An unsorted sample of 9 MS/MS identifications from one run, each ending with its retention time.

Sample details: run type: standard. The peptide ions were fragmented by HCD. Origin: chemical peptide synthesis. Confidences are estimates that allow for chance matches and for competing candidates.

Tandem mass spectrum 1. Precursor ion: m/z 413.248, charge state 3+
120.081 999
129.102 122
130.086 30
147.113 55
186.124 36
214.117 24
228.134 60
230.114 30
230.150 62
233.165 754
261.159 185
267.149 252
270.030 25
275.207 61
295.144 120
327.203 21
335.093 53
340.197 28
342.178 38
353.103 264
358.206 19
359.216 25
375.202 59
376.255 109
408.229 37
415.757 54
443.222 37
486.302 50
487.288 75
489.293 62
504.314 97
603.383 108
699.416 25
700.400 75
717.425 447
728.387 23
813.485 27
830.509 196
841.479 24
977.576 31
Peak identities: 120.081 [imm. F], 129.102 [y(1)-H2O], 130.086 [y(1)-NH3], 147.113 [y(1)], 186.124 [NV-CO internal], 214.117 [NV internal], 228.134 [IN internal], 230.114 [QT internal], 230.150 [TK internal], 233.165 [a(2)], 261.159 [b(2)], 267.149 [FF-CO internal], 275.207 [y(2)], 295.144 [FF internal], 327.203 [INV internal], 340.197 [QTK-H2O internal], 342.178 [NVQ internal], 358.206 [QTK internal], 359.216 [y(6)^2+], 375.202 [FIN internal], 376.255 [y(3)], 408.229 [b(3)], 415.757 [y(7)^2+], 443.222 [NVQT internal], 486.302 [y(4)-H2O], 487.288 [y(4)-NH3], 489.293 [y(8)^2+], 504.314 [y(4)], 603.383 [y(5)], 699.416 [y(6)-H2O], 700.400 [y(6)-NH3], 717.425 [y(6)], 813.485 [y(7)-NH3], 830.509 [y(7)], 977.576 [y(8)]
Top candidate: LFFINVQTKK
Estimated confidence: 0.99
Alternatives: n/a
Eluted at 40.3 min

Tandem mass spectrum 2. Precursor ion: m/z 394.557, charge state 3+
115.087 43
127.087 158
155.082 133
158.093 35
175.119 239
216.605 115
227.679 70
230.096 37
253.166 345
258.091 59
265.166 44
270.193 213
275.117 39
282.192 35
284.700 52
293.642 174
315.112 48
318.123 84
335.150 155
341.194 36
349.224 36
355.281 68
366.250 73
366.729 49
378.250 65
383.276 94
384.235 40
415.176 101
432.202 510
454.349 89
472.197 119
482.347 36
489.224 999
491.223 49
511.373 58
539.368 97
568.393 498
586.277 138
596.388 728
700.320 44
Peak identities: 127.087 [b(2)-NH3^2+], 155.082 [GP internal], 158.093 [y(1)-NH3], 175.119 [y(1)], 216.605 [y(3)^2+], 230.096 [PC[Carbamidomethyl]-CO internal], 253.166 [b(2)-NH3], 258.091 [PC[Carbamidomethyl] internal], 270.193 [b(2)], 293.642 [y(5)^2+], 315.112 [GPC[Carbamidomethyl] internal], 318.123 [y(2)-NH3], 335.150 [y(2)], 355.281 [a(3)], 366.250 [b(3)-NH3], 366.729 [b(8)-H2O^2+], 383.276 [b(3)], 415.176 [y(3)-NH3], 432.202 [y(3)], 454.349 [a(4)], 472.197 [y(4)-NH3], 482.347 [b(4)], 489.224 [y(4)], 511.373 [a(5)], 539.368 [b(5)], 568.393 [a(6)], 586.277 [y(5)], 596.388 [b(6)], 700.320 [y(7)]
Top candidate: LRLVGGPGPC[Carbamidomethyl]R
Estimated confidence: 0.99
Alternatives: n/a
Eluted at 25.6 min

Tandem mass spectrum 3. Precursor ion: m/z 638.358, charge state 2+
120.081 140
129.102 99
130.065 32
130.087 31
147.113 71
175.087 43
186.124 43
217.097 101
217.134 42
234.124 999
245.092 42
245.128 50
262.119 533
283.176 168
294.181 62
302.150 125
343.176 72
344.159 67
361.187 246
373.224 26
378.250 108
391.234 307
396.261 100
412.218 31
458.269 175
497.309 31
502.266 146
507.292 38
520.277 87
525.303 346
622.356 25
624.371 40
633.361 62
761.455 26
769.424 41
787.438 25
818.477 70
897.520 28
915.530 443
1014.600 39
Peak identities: 120.081 [imm. F], 129.102 [y(1)-H2O], 130.087 [y(1)-NH3], 147.113 [y(1)], 186.124 [GK internal], 217.134 [PF-CO internal], 234.124 [a(2)], 245.092 [b(2)-NH3], 245.128 [PF internal], 262.119 [b(2)], 283.176 [PGK internal], 294.181 [y(2)], 343.176 [b(3)-H2O], 344.159 [b(3)-NH3], 361.187 [b(3)], 373.224 [y(3)-H2O], 391.234 [y(3)], 396.261 [PGKI internal], 458.269 [y(8)^2+], 502.266 [y(4)-H2O], 520.277 [y(4)], 525.303 [PGKIE internal], 622.356 [PGKIEP internal], 633.361 [y(5)], 761.455 [y(6)], 818.477 [y(7)], 897.520 [y(8)-H2O], 915.530 [y(8)], 1014.600 [y(9)]
Top candidate: NFVPGKIEPFK
Estimated confidence: 0.99
Alternatives: n/a
Eluted at 36.1 min

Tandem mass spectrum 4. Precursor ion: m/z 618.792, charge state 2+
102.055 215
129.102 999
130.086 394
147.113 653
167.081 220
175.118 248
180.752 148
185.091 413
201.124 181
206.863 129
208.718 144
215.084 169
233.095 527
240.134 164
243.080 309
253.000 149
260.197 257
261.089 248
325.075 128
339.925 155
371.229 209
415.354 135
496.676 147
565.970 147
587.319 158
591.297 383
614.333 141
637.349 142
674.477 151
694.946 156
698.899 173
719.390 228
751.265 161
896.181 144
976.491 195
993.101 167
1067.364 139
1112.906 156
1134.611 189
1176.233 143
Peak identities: 102.055 [a(1)], 129.102 [y(1)-H2O], 130.086 [y(1)-NH3], 147.113 [y(1)], 233.095 [a(2)], 243.080 [b(2)-H2O], 260.197 [y(2)], 261.089 [b(2)], 371.229 [y(3)-H2O], 591.297 [y(5)], 719.390 [y(6)], 976.491 [y(8)]
Top candidate: EMEQKSDELK
Estimated confidence: 0.99
Alternatives: n/a
Eluted at 14.1 min

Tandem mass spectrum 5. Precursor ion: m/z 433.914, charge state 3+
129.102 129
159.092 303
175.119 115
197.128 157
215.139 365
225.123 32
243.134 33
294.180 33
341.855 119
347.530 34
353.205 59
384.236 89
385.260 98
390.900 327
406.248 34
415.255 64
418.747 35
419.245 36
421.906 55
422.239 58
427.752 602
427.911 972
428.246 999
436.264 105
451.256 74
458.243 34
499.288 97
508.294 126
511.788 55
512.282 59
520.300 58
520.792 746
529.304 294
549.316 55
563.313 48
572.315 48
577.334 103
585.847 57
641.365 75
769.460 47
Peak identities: 159.092 [imm. W], 175.119 [y(1)], 215.139 [a(2)], 225.123 [b(2)-H2O], 243.134 [b(2)], 353.205 [y(8)^3+], 384.236 [y(6)-NH3^2+], 385.260 [y(3)], 390.900 [y(9)^3+], 427.752 [y(7)-NH3^2+], 427.911 [parent-H2O^3+], 428.246 [parent-H2O^3+ M+1], 436.264 [y(7)^2+], 458.243 [b(7)^2+], 520.300 [y(8)-H2O^2+], 520.792 [y(8)-NH3^2+], 529.304 [y(8)^2+], 563.313 [b(9)^2+], 577.334 [y(9)-NH3^2+], 585.847 [y(9)^2+]
Top candidate: ELWSSRRPLR
Estimated confidence: 0.98
Alternatives: n/a
Eluted at 24.0 min

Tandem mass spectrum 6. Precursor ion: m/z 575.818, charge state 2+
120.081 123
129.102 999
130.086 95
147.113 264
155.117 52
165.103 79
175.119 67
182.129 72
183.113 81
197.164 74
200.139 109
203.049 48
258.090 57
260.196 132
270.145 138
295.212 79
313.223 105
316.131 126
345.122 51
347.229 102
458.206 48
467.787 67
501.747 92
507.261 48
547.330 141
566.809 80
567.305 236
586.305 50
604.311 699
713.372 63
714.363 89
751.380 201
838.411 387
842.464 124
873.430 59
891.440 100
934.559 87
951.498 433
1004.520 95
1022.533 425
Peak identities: 120.081 [imm. F], 129.102 [y(1)-H2O], 130.086 [y(1)-NH3], 147.113 [y(1)], 182.129 [b(2)-H2O], 183.113 [b(2)-NH3], 200.139 [b(2)], 258.090 [PC[Carbamidomethyl] internal], 260.196 [y(2)], 295.212 [b(3)-H2O], 313.223 [b(3)], 345.122 [PC[Carbamidomethyl]S internal], 347.229 [y(3)], 458.206 [PC[Carbamidomethyl]SL internal], 507.261 [y(4)], 566.809 [parent-H2O^2+], 567.305 [parent-NH3^2+], 586.305 [y(5)-H2O], 604.311 [y(5)], 751.380 [y(6)], 838.411 [y(7)], 873.430 [b(8)-H2O], 891.440 [b(8)], 951.498 [y(8)], 1004.520 [b(9)], 1022.533 [y(9)]
Top candidate: KALSFPC[Carbamidomethyl]SLK
Estimated confidence: 0.99
Alternatives: n/a
Eluted at 32.5 min

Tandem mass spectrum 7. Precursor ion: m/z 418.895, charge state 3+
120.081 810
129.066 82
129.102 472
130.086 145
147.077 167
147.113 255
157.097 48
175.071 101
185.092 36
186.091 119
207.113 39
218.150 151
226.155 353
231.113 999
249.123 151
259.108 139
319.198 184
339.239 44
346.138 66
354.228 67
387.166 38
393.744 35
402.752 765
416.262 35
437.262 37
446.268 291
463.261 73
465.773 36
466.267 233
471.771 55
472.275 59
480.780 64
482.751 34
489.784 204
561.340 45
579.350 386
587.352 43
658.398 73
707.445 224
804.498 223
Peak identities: 120.081 [imm. F], 129.102 [y(1)-H2O], 130.086 [y(1)-NH3], 147.077 [SS-CO internal], 147.113 [y(1)], 157.097 [SP-CO internal], 175.071 [SS internal], 185.092 [SP internal], 218.150 [y(2)], 226.155 [PK internal], 249.123 [a(2)], 259.108 [b(2)-H2O], 319.198 [y(3)], 339.239 [PKL internal], 346.138 [b(3)-H2O], 354.228 [y(6)^2+], 393.744 [y(7)-H2O^2+], 402.752 [y(7)^2+], 437.262 [y(8)-H2O^2+], 446.268 [y(8)^2+], 466.267 [y(4)], 480.780 [y(9)-H2O^2+], 489.784 [y(9)^2+], 561.340 [y(5)-H2O], 579.350 [y(5)], 587.352 [PKLFT internal], 707.445 [y(6)], 804.498 [y(7)]
Top candidate: EFSSPKLFTAK
Estimated confidence: 0.99
Alternatives: n/a
Eluted at 33.4 min

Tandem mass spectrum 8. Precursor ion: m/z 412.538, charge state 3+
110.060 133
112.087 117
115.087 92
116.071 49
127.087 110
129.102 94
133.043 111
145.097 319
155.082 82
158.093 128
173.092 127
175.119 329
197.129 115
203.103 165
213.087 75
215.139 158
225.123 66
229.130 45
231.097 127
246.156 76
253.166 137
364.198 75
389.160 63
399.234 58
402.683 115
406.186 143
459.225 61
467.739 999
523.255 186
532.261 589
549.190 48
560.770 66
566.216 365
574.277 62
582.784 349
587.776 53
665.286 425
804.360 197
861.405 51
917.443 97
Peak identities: 112.087 [imm. R-NH3], 133.043 [imm. C(cam)], 145.097 [a(2)], 155.082 [b(2)-H2O], 158.093 [y(1)-NH3], 173.092 [b(2)], 175.119 [y(1)], 203.103 [TE-CO internal], 213.087 [TE-H2O internal], 229.130 [y(2)-NH3], 231.097 [TE internal], 246.156 [y(2)], 389.160 [y(3)-NH3], 399.234 [ELR internal], 402.683 [y(6)-NH3^2+], 406.186 [y(3)], 459.225 [y(7)-NH3^2+], 467.739 [y(7)^2+], 523.255 [y(8)-H2O^2+], 532.261 [y(8)^2+], 549.190 [y(4)-NH3], 566.216 [y(4)], 582.784 [y(9)^2+], 665.286 [y(5)], 804.360 [y(6)-NH3], 917.443 [y(7)-NH3]
Top candidate: ATELRVC[Carbamidomethyl]C[Carbamidomethyl]AR
Estimated confidence: 0.99
Alternatives: n/a
Eluted at 19.4 min

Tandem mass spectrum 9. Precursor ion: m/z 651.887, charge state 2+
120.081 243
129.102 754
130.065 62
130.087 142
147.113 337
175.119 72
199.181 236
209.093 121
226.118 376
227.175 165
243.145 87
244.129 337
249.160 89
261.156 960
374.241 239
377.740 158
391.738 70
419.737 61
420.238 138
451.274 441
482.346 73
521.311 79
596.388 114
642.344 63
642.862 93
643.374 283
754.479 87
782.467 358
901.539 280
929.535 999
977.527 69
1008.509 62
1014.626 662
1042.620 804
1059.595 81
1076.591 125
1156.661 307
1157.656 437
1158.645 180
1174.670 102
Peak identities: 120.081 [imm. F], 129.102 [y(1)-H2O], 130.087 [y(1)-NH3], 147.113 [y(1)], 199.181 [a(2)], 227.175 [b(2)], 243.145 [y(2)-H2O], 244.129 [y(2)-NH3], 261.156 [y(2)], 374.241 [y(3)], 391.738 [b(6)^2+], 482.346 [b(4)], 521.311 [y(4)], 596.388 [b(5)], 643.374 [parent-NH3^2+], 782.467 [b(6)], 901.539 [a(7)], 929.535 [b(7)], 977.527 [y(7)], 1014.626 [a(8)], 1042.620 [b(8)], 1076.591 [y(8)], 1156.661 [b(9)], 1157.656 [b(9) M+1]
Top candidate: LLVRNWFINK
Estimated confidence: 0.99
Alternatives: n/a
Eluted at 41.8 min